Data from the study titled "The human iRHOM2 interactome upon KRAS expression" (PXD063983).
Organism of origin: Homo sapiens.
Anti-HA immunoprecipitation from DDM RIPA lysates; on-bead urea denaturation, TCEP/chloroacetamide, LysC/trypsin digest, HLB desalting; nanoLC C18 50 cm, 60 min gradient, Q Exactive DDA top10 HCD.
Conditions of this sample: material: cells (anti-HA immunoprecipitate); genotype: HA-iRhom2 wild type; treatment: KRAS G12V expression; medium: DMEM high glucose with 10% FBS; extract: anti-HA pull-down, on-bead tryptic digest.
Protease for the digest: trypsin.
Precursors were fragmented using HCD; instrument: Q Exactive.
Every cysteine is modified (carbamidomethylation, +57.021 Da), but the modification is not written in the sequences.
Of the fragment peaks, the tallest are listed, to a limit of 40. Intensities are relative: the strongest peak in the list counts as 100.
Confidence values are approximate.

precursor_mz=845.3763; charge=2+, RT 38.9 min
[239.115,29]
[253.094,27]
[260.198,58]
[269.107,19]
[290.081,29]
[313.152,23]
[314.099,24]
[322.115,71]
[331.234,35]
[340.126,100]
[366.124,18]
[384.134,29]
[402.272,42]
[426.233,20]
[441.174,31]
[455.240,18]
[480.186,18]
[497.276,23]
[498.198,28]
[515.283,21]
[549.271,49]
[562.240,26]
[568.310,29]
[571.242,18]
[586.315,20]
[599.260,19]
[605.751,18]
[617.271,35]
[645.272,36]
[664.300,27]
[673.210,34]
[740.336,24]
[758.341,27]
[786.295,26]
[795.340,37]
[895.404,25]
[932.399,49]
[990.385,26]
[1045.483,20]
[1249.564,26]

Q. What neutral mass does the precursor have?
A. Computed: 1688.738 Da. Method: (m/z − 1.00728) × 2.

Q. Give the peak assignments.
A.
y2+ +IK 260.198
y4+ +CE 549.271
y5+ +D 664.300
y6+ +M 795.340
y7+ +H 932.399
y8+ +L 1045.483
y10+ +GF 1249.564
b3+ +SN[Deamidated]H 340.126
b4+ +T 441.174
b5+ +G 498.198
b8+ +FLH 895.404
b10++ +MD 571.242
b3-H2O+ 322.115
b5-H2O+ 480.186
b7-H2O+ 740.336
b10-H2O++ 562.240
int. HT 239.115
int. N[Deamidated]H 253.094
int. HM 269.107
int. CE 290.081
int. HMD 384.134
int. GFLH 455.240

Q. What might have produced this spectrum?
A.
1. SN[Deamidated]HTGFLHMDCEIK (fairly high, 95%)

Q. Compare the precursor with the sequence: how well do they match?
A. Compared with the calculated m/z (845.3716), the error amounts to +5.5 ppm.

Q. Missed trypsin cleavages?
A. It has none.